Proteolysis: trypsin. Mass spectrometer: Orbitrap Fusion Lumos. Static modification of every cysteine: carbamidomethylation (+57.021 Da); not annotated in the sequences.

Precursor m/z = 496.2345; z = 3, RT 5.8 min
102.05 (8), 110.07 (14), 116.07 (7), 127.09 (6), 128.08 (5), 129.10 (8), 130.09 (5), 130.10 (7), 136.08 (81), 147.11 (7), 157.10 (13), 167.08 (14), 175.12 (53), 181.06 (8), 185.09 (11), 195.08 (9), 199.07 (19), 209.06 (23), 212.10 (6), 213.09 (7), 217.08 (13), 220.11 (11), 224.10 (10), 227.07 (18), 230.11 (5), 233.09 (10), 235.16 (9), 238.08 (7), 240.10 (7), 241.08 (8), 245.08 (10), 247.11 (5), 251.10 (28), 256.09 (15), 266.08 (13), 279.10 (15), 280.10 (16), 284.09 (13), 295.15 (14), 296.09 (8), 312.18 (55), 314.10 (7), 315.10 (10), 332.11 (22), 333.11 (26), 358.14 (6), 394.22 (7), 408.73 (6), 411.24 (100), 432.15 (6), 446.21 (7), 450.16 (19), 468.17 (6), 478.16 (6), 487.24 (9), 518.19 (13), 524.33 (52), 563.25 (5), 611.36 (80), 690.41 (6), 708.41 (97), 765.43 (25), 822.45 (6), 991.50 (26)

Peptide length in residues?
The peptide has 13 residues.

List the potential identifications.
QEYDEGGPSIVHR, confident, 99%

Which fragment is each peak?
imm(E) at 102.05 | imm(H) at 110.07 | imm(Y) at 136.08 | int(PS-CO) at 157.10 | int(PS-H2O) at 167.08 | y1 at 175.12 | int(PS) at 185.09 | int(GGP) at 212.10 | int(DE-CO) at 217.08 | int(DE-H2O) at 227.07 | a2 at 230.11 | b2-H2O at 240.10 | b2-NH3 at 241.08 | int(DE) at 245.08 | int(YD-CO) at 251.10 | int(YD) at 279.10 | y2-NH3 at 295.15 | y2 at 312.18 | y3-NH3 at 394.22 | y3 at 411.24 | b4-H2O at 518.19 | y4 at 524.33 | y5 at 611.36 | y6-H2O at 690.41 | y6 at 708.41 | y7 at 765.43